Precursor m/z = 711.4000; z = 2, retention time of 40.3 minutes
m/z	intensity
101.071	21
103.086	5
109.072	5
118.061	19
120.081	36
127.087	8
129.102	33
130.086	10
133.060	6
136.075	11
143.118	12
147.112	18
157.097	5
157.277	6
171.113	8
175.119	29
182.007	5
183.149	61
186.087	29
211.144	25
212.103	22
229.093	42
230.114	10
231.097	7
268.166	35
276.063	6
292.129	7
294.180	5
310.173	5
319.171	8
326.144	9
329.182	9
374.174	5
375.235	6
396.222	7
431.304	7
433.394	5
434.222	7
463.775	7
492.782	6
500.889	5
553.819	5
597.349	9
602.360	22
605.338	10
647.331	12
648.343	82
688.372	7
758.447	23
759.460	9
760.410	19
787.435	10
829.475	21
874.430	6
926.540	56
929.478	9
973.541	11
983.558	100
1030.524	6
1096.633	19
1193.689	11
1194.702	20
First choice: [+43.0058]-GQPLGPAGVQVSLR
Assignment confidence: secure, 99%
Modified residues: carbamylation on the N-terminus; Molecular formula: C61H104N20O19; Calculated mass: 1420.7787 Da; Mass error: +4.8 ppm; Explained intensity: 41%; Bonds covered: 9 of 13; Observed mass: 1420.785 Da; Order not shown by the fragments: G1-Q2, G8-V9, Q10-V11, S12-L13
Fragment ions: 101.07 -> immonium Q, 175.12 -> y(1), 229.09 -> b(2), 268.17 -> internal PLG, 326.14 -> b(3), 375.24 -> y(3), 396.22 -> internal QPLG, 463.78 -> y(9)^2+, 597.35 -> y(12)^2+, 602.36 -> y(5), 758.45 -> y(7), 829.48 -> y(8), 926.54 -> y(9), 983.56 -> y(10), 1030.52 -> b(11)-NH3, 1096.63 -> y(11), 1193.69 -> y(12)

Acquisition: The material is from Homo sapiens. The sample was digested using trypsin. Fragmentation by HCD.